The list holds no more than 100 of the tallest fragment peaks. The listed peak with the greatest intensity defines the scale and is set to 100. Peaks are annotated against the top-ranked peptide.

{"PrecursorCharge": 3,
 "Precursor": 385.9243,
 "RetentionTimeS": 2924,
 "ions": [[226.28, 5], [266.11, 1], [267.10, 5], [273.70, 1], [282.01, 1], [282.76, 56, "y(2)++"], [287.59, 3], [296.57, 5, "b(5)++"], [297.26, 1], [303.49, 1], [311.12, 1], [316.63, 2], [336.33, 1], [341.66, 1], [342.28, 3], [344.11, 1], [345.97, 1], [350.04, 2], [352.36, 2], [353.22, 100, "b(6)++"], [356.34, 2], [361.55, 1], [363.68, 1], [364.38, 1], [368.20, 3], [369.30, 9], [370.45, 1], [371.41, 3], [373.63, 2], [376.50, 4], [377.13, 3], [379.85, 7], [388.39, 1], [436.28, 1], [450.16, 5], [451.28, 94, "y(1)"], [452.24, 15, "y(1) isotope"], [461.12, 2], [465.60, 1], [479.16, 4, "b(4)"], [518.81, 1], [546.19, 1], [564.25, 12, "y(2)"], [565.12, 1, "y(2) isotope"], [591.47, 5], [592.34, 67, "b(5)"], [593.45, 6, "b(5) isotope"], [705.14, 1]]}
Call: RPPQLLK[TMTpro] (moderate, 65%) or another sequence or form (very weak, 35%)
Measured neutral mass: 1154.751 Da

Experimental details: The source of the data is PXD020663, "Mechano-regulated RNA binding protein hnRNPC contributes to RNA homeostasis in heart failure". The sample was prepared from Homo sapiens. The study asks how extracellular matrix remodelling in heart failure changes the RNA-binding protein hnRNPC, its localisation to the sarcomeric Z-disk, and alternative splicing. The proteomics part uses hnRNPC immunoprecipitation and TMT-labelled quantitative proteomics. Protease for the digest: trypsin. The mass spectrometer used was Orbitrap Fusion Lumos, with CID as the fragmentation method. The fragment scans are low resolution (about ±0.5 m/z).